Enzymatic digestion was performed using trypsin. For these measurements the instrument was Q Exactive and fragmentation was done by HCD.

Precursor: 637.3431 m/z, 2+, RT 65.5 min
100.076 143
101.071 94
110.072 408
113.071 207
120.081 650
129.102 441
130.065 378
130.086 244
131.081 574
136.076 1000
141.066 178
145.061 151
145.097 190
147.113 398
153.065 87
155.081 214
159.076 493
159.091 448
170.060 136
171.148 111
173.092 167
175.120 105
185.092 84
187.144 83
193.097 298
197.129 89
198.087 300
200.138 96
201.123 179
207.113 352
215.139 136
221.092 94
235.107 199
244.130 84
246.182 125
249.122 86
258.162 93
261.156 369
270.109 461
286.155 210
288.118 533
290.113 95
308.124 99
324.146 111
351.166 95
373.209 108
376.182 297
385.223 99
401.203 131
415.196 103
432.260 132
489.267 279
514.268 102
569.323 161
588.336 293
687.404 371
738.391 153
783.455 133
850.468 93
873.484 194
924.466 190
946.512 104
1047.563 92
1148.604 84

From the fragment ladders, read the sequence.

The precursor has m/z 637.3431 and charge 2+, which gives a neutral mass of 1272.672 Da.

y series, C-terminal residue first, counted from water plus a proton (19.018):
y1 147.113: +128.095 = K
y2 261.156: +114.043 = N
y3 376.182: +115.026 = D
y4 489.267: +113.085 = L/I
y5 588.336: +99.069 = V
y6 687.404: +99.068 = V
y7 873.484: +186.080 = W
Last y ion to MH+: 400.19 = a gap, left open

Start at 1.007 (a proton) and follow the b series from the N-terminus:
b2 173.092: +172.085 = possibly A + T (order not shown)
b3 288.118: +115.026 = D
b4 401.203: +113.085 = L/I

The steps fix <gap 172.085>DLWVVLDNK, where a mass stands for residues that they leave open. Any L could be I.

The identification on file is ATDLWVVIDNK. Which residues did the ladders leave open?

172.085 Da is AT, whose residues add up to 172.085.
The peptide's calculated mass is 1272.671 Da.

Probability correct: 99%
Interpreted peaks: y1-18 129.102 | y1-17 130.086 | a2 145.097 | y1 147.113 | b2-18 155.081 | immonium W 159.091 | b2 173.092 | y2-17 244.130 | y2 261.156 | b3-18 270.109 | y5-17^2 286.155 | b3 288.118 | a4 373.209 | y3 376.182 | int WVV 385.223 | b4 401.203 | int DLW 415.196 | y4 489.267 | int DLWV 514.268 | y5 588.336 | y6 687.404 | y7 873.484